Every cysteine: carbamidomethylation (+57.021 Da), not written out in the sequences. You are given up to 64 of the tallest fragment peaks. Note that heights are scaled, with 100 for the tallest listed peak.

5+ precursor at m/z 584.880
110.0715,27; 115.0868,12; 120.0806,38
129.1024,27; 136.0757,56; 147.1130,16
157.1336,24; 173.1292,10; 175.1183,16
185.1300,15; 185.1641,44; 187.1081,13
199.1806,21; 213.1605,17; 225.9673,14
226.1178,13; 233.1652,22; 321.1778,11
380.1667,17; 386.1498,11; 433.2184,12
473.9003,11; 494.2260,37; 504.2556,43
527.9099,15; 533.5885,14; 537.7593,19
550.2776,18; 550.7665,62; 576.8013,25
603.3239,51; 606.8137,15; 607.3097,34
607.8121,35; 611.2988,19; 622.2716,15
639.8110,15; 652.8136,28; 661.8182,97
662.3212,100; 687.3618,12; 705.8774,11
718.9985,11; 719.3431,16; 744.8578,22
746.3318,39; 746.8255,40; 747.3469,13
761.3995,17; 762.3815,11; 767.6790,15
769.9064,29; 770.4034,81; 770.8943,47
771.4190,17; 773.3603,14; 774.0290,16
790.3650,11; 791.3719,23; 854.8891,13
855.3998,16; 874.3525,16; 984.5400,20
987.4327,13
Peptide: RFEAVYGNHFTPCQLLLDHAN[+0.9840]DSSK
Assignment confidence: 95%
Could also be: none close
Mods: deamidation on N21; Elemental formula: C128H190N36O41S; Intensity explained: 54%; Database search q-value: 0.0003; Neutral mass: 2919.364 Da
Labelled peaks:
110.0715: imm H
120.0806: imm F
129.1024: y1-H2O
136.0757: imm Y
147.1130: y1
321.1778: y3
380.1667: y7++
386.1498: internal PCQ
433.2184: b3
473.9003: b12+++
494.2260: y9++
504.2556: b4
533.5885: y14+++
537.7593: b9++
550.7665: y10++
603.3239: b5
607.3097: y11++
607.8121: y11++ isotope
611.2988: b10++
622.2716: y6
652.8136: b11-H2O++
661.8182: b11++
662.3212: y12-H2O++
718.9985: y19+++
773.3603: y20+++
790.3650: b13++
791.3719: y14-NH3++
874.3525: y8
987.4327: y9

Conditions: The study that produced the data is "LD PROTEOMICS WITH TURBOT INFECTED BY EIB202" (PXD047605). This sample is of Scophthalmus maximus origin. Sample details: material: liver lipid droplets; time: 48 hours post-injection; treatment: PBS injection (control). Enzymatic digestion was performed using trypsin. Run on Q Exactive HF, fragmented with HCD.